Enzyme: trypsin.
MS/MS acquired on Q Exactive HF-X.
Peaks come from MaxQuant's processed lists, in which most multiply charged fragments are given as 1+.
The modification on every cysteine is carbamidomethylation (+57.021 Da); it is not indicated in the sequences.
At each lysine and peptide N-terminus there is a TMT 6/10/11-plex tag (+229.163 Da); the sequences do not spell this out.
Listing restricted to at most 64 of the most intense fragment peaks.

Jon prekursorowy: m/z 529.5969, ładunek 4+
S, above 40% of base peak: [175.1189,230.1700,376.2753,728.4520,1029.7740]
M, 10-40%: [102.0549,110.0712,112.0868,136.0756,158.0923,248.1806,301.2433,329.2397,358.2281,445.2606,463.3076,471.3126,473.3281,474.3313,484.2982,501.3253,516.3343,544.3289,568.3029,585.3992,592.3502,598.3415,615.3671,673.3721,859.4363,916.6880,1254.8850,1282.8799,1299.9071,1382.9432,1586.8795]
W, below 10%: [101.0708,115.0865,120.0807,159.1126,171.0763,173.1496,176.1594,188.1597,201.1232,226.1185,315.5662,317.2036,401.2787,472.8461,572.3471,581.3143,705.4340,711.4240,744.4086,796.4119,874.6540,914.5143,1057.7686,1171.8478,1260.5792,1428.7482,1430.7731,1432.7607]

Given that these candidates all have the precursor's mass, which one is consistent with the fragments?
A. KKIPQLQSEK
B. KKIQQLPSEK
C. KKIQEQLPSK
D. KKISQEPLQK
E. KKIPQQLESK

Choose E, KKIPQQLESK. b and y ions matched in the spectrum: 6 for A, 5 for B, 5 for C, 4 for D and 8 for E.

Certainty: secure, 99%
Peaks accounted for:
  101.0708 imm Q
  102.0549 imm E
  230.1700 intact tag
  315.5662 b2+++
  376.2753 y1
  463.3076 y2
  472.8461 b2++
  592.3502 y3
  705.4340 y4
  916.6880 a2
  1029.7740 a3
  1057.7686 b3
  1254.8850 a5
  1282.8799 b5